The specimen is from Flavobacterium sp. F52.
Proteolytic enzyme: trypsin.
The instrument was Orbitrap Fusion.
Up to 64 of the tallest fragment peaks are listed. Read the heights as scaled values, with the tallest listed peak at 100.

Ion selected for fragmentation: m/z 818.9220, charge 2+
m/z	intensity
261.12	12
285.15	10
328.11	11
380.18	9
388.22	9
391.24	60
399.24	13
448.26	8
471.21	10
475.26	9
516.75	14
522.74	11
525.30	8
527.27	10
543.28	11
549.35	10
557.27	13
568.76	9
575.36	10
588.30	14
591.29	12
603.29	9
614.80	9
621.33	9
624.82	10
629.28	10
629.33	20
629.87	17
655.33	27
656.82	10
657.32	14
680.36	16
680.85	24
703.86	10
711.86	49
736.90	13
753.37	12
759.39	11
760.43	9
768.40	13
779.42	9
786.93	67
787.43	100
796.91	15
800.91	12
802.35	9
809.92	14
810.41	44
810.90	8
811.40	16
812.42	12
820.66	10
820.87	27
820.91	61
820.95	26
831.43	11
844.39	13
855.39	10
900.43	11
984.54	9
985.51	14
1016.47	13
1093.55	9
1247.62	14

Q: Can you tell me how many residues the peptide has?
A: Its length is 14 residues.

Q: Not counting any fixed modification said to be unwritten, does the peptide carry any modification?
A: Yes. On the peptide: oxidation on M4.

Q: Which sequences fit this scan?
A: TIIM[Oxidation]ATHDYALLMK
Confidence in the match: 0.85
Alternative assignments: TILM[Oxidation]ATHDYALLMK 0.15
Leucine and isoleucine cannot be told apart here.

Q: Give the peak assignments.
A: 391.24 y3, 575.36 y5, 655.33 y11^2, 711.86 y12^2, 768.40 y13^2, 475.26 b4, 680.36 b12^2, 261.12 y2-NH3, 759.39 y13-H2O^2, 629.33 b6-H2O, 522.74 b9-H2O^2, 614.80 b11-H2O^2, 786.93 precursor-CH4SO^2, 809.92 precursor-H2O^2, 810.41 precursor-NH3^2, 787.43 precursor-CH4SO^2 iso1

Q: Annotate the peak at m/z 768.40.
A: m/z 768.40 is due to y13^2, that is, the last 13 residues (IIMATHDYALLMK), charge 2+.

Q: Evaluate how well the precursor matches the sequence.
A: Theoretical m/z 818.9255; mass error -4.3 ppm.

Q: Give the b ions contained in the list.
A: b4 and b12.